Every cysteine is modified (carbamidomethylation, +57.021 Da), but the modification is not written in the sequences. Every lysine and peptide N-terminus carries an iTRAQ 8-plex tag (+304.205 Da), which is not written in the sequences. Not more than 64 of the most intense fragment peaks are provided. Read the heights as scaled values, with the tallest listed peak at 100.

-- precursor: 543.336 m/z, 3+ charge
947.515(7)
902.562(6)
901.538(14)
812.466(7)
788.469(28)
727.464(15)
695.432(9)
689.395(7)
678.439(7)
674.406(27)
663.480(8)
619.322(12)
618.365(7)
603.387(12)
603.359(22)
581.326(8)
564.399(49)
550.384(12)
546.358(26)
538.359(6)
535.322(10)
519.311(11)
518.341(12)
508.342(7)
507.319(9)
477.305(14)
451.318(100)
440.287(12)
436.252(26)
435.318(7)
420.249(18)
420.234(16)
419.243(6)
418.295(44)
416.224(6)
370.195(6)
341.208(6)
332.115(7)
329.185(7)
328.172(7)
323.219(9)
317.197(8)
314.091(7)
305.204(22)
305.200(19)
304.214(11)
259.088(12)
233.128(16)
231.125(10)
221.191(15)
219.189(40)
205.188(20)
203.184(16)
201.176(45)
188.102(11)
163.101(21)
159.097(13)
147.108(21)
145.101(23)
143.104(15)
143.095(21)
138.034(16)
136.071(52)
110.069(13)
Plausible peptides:
  LQGANLYLK (confident)
Modified residues: only the fixed ones
Chemical formula: C61[13C]14H126N18[15N]2O19
Matched intensity: 29%
Observed mass: 1626.986 Da
Fragment assignments:
- y1, 451.32
- y2, 564.40
- y3, 727.46
- b1, 418.30
- b2, 546.36
- b3, 603.39
- b4, 674.41
- b5, 788.47
- b6, 901.54

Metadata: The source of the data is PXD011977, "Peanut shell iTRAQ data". The sample is from Arachis hypogaea. Sample details: run type: fraction series; material: shell; extract: high-pH reversed-phase peptide fraction; itraq channels: mixed treatment conditions. Enzymatic digestion was performed using trypsin. Acquisition was done on TripleTOF 5600.